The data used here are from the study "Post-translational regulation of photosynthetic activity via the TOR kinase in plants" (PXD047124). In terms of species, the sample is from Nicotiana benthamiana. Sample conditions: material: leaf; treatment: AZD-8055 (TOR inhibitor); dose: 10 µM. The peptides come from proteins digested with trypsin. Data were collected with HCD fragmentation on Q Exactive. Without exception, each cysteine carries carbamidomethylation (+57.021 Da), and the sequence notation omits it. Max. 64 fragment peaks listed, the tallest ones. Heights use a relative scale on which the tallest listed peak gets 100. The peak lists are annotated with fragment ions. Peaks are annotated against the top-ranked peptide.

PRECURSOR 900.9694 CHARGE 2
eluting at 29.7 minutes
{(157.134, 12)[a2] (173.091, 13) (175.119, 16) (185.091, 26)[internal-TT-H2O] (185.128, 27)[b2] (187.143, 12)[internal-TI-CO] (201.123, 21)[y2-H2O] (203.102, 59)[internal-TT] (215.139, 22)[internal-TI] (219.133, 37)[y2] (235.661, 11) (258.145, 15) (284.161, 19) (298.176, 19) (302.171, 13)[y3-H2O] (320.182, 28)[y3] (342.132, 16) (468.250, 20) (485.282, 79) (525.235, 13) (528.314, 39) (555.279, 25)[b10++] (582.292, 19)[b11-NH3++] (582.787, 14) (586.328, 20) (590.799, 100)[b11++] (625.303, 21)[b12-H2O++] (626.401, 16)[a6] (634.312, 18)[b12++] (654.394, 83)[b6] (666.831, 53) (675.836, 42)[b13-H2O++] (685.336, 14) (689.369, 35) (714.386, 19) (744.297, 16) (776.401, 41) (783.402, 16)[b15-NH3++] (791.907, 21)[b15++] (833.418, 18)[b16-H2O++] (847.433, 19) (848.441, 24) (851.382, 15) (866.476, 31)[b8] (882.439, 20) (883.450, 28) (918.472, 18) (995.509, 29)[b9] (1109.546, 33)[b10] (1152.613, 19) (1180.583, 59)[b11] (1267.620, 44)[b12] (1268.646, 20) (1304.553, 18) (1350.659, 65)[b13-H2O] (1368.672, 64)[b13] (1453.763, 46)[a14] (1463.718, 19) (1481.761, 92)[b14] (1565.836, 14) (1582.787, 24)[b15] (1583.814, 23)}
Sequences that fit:
1. ALVDRVPDENASTITTV: 99%
Modified residues: none
Theoretical neutral mass: 1799.9265 Da
Precursor error: -1.3 ppm
Share of listed intensity explained: 61%
Bonds covered: 10 of 16
Specificity: one end was not made by the enzyme